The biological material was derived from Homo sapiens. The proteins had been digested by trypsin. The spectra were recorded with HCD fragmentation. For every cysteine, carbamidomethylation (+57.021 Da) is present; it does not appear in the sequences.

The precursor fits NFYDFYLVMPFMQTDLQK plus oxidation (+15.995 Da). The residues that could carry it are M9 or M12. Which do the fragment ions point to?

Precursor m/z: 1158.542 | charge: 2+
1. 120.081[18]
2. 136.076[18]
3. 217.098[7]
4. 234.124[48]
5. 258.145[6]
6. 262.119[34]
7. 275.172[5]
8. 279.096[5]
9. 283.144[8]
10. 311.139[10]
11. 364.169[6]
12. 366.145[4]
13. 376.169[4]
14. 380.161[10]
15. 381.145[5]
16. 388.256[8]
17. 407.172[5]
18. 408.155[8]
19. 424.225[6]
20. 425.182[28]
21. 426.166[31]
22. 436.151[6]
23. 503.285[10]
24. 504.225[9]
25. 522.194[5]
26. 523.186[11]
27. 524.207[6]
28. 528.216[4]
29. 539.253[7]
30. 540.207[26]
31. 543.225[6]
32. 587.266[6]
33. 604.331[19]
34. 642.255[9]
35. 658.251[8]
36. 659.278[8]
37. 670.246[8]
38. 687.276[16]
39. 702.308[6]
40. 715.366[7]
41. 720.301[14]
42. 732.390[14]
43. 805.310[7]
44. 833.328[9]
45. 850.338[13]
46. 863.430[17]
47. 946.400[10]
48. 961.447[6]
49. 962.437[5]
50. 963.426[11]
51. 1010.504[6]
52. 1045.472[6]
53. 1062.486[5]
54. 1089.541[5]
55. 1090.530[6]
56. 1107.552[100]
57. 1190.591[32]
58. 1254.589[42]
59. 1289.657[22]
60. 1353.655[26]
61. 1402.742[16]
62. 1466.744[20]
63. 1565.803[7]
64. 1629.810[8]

Judged by y7+ at 863.430, y8+ at 1010.504 and y9+ at 1107.552, the fit is to M9 and not to M12. With the modification at M9, the peptide reads NFYDFYLVM[+15.9949]PFMQTDLQK.

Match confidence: 99%
Labelled peaks: 275.172 y2+ | 388.256 y3+ | 503.285 y4+ | 604.331 y5+ | 732.390 y6+ | 863.430 y7+ | 1010.504 y8+ | 1107.552 y9+ | 1254.589 y10+ | 1353.655 y11+ | 1466.744 y12+ | 1629.810 y13+ | 262.119 b2+ | 425.182 b3+ | 540.207 b4+ | 687.276 b5+ | 850.338 b6+ | 963.426 b7+ | 1062.486 b8+ | 258.145 y2-NH3+ | 715.366 y6-NH3+ | 1089.541 y9-H2O+ | 1090.530 y9-NH3+ | 1190.591 y10-CH4SO+ | 1289.657 y11-CH4SO+ | 1402.742 y12-CH4SO+ | 1565.803 y13-CH4SO+ | 407.172 b3-H2O+ | 408.155 b3-NH3+ | 522.194 b4-H2O+ | 523.186 b4-NH3+ | 670.246 b5-NH3+ | 946.400 b7-NH3+ | 1045.472 b8-NH3+ | 234.124 a2+ | 279.096 internal-YD | 283.144 internal-FY-CO | 311.139 internal-FY | 376.169 internal-PFM | 424.225 internal-FYL | 426.166 internal-FYD | 504.225 internal-PFMQ | 539.253 internal-DFYL | 720.301 internal-PFMQTD | 120.081 immonium F | 136.076 immonium Y